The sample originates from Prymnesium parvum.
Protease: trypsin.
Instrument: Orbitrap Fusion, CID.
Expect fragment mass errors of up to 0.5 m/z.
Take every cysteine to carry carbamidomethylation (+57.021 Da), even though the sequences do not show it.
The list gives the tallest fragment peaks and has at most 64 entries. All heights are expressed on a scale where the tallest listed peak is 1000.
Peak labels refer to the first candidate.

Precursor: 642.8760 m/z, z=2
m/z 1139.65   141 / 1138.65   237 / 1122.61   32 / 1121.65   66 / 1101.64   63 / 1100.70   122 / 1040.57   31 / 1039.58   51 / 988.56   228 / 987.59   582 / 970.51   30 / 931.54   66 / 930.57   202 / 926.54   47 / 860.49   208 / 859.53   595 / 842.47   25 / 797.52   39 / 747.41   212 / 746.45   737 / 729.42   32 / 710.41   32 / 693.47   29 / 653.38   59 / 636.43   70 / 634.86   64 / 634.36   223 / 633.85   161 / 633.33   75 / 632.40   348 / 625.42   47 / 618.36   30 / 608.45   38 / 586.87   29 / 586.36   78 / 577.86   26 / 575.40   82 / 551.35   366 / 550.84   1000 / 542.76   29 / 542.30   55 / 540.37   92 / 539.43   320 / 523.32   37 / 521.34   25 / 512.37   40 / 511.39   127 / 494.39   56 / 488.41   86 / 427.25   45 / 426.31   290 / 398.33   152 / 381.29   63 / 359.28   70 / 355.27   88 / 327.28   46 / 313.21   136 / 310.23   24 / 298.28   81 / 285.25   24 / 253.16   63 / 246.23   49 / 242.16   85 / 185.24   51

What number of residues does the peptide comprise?
Residues: 13.

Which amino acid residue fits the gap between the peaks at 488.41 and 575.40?
The interval measures 86.99 and matches serine (S), residue mass 87.03.

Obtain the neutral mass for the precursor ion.
1283.737 Da = 2 × (m/z − 1.00728).

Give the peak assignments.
{"246.23": "y2", "359.28": "y3", "488.41": "y4", "575.40": "y5", "632.40": "y6", "746.45": "y7", "859.53": "y8", "930.57": "y9", "987.59": "y10", "494.39": "y10++", "1100.70": "y11", "550.84": "y11++", "586.36": "y12++", "185.24": "b2", "298.28": "b3", "355.27": "b4", "426.31": "b5", "539.43": "b6", "653.38": "b7", "710.41": "b8", "797.52": "b9", "926.54": "b10", "1039.58": "b11", "1138.65": "b12", "729.42": "y7-NH3", "842.47": "y8-NH3", "970.51": "y10-NH3", "521.34": "b6-H2O", "636.43": "b7-NH3", "693.47": "b8-NH3", "1121.65": "b12-NH3", "327.28": "a4", "398.33": "a5", "511.39": "a6", "625.42": "a7", "633.85": "p-H2O++", "427.25": "b5 isotope", "540.37": "b6 isotope", "633.33": "y6 isotope", "747.41": "y7 isotope", "860.49": "y8 isotope", "931.54": "y9 isotope", "988.56": "y10 isotope", "1040.57": "b11 isotope", "1101.64": "y11 isotope", "1122.61": "b12-NH3 isotope", "1139.65": "b12 isotope"}

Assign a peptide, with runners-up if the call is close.
LALGALNGSELVK (high)

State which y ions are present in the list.
y2, y3, y4, y5, y6, y7, y8, y9, y10, y11 and y12.

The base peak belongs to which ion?
The ion y11++ accounts for m/z 550.84: the last 11 residues (LGALNGSELVK), charge 2+.

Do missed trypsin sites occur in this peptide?
Count: 0.

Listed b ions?
b2, b3, b4, b5, b6, b7, b8, b9, b10, b11 and b12.